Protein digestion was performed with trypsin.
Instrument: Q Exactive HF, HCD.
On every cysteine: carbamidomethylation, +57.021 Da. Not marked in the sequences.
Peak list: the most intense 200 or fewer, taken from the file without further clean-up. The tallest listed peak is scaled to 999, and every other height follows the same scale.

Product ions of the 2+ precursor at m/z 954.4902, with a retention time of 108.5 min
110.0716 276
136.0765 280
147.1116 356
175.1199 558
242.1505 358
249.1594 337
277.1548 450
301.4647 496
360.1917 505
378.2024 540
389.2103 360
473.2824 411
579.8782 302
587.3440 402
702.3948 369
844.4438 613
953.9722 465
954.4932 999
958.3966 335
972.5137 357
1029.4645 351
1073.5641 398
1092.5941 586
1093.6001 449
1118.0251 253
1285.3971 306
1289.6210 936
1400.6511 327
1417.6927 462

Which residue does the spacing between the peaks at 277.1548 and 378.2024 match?
A difference of 101.0476 is observed; it matches threonine (T), residue mass 101.0477.

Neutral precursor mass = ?
1906.966 Da, i.e. (m/z − 1.00728) × 2.

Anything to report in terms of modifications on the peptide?
No.

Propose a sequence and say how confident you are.
LYTLQDTTQAADVVVDR
P(correct): 99%

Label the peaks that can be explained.
imm. Y at 136.0765 | y1 at 175.1199 | internal-LQ at 242.1505 | a2 at 249.1594 | b2 at 277.1548 | b3-H2O at 360.1917 | b3 at 378.2024 | y3 at 389.2103 | b4-H2O at 473.2824 | y5 at 587.3440 | y8 at 844.4438 | parent++ at 954.4932 | y9 at 972.5137 | y10 at 1073.5641 | y12 at 1289.6210 | y13-NH3 at 1400.6511 | y13 at 1417.6927

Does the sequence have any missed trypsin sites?
Zero missed sites.

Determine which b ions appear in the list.
b2 and b3.

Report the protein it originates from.
Fatty acid synthase (A0A4X1U8L3), residues 1096 to 1112; the same sequence is also encoded elsewhere (other genes: 8).